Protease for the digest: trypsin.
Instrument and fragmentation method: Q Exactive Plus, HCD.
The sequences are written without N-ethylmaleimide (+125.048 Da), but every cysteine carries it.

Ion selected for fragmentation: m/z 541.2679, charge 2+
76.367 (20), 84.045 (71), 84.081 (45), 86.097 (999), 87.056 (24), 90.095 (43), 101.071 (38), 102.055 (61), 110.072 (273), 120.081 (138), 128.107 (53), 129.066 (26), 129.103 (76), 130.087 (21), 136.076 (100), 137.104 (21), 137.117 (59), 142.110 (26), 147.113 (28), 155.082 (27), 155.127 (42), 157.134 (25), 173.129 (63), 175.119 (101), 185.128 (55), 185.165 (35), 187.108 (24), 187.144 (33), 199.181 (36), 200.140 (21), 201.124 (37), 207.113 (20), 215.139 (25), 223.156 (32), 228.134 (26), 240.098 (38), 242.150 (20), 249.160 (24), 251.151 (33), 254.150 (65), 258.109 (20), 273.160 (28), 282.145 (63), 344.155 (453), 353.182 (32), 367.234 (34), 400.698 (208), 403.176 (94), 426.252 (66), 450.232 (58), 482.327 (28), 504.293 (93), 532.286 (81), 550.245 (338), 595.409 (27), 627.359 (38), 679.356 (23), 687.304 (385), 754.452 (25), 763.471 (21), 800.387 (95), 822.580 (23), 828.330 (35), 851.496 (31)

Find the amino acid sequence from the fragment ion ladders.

Charge 2+ and m/z 541.2679 put the neutral mass of the precursor at 1080.521 Da.

For the y series, read from the C-terminus and start from water plus a proton (19.018):
y1 175.119: +156.101 = R
y2 403.176: +228.057 = C(+125.05)
y3 550.245: +147.069 = F
y4 687.304: +137.059 = H
y5 800.387: +113.083 = L/I
Last y ion to MH+: 281.14 = a gap, left open

Beginning at a proton (1.007), read the b ions from the N-terminus:
b(n) 282.145: +281.138 = a gap, left open
b(n) 532.286: +250.141 = possibly H + L/I
b(n) 679.356: +147.070 = F
Delta mass, final b ion to full peptide (MH+ minus water): 384.16 = possibly C(+125.05) + R

Partial sequence: [281.138 Da]LHFCR. L = Leu or Ile.

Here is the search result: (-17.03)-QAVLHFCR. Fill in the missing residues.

281.138: (-17.03)-QAV, 281.138 by calculation
Its calculated mass is 1080.517 Da, and the precursor gives 1080.521.

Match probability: 99%
Identified fragments:
175.12,y1
403.18,y2
550.25,y3
687.30,y4
344.16,y4 2+
800.39,y5
400.70,y5 2+
450.23,y6 2+
282.15,b3
532.29,b5
679.36,b6
84.05,a1
155.08,a2
254.15,a3
504.29,a5
223.16,internal LH-CO
251.15,internal LH
86.10,imm. L/I
101.07,imm. Q
110.07,imm. H
120.08,imm. F